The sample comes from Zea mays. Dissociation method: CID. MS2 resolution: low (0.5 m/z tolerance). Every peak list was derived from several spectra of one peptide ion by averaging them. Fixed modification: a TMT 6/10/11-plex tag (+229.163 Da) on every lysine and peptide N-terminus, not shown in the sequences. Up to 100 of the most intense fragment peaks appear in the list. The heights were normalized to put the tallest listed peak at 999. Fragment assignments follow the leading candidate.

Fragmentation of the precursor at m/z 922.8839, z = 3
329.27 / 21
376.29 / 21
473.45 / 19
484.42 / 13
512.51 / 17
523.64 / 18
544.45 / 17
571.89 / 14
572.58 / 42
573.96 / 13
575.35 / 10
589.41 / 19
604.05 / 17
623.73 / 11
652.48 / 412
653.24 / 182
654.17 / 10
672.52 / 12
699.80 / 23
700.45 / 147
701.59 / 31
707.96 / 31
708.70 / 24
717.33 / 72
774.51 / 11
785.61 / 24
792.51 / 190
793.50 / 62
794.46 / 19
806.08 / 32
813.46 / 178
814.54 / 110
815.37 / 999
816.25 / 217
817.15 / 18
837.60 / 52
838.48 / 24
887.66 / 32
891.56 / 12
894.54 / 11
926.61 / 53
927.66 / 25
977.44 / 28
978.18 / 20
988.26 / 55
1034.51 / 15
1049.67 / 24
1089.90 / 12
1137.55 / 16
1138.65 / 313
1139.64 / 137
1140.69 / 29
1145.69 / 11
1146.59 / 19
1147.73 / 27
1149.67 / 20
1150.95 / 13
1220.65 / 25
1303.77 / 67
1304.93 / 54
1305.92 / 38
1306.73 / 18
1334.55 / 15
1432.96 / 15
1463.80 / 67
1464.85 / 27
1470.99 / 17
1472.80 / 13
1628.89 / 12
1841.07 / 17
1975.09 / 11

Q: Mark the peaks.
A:
329.27 → b1
376.29 → y1
652.48 → y8²⁺ or y14³⁺
700.45 → b5
701.59 → b5+i
792.51 → y5
793.50 → y5+i
806.08 → y11-H2O²⁺
813.46 → b6
814.54 → b6+i
815.37 → y11²⁺
926.61 → b7
927.66 → b7+i
977.44 → y14²⁺
988.26 → b15²⁺
1138.65 → b9
1139.64 → b9+i
1147.73 → y17²⁺
1149.67 → y6
1303.77 → y8
1304.93 → y8+i
1463.80 → b12
1464.85 → b12+i
1841.07 → y13

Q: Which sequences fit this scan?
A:
1. VSGVQILPDPVEPGKPATFK - confident, 99%

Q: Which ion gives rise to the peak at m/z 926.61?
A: m/z 926.61 is due to b7, that is, the first 7 residues (VSGVQIL), charge 1+.

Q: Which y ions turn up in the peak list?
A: y1, y5, y6, y8, y11, y13, y14 and y17.

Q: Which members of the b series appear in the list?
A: b1, b5, b6, b7, b9, b12 and b15.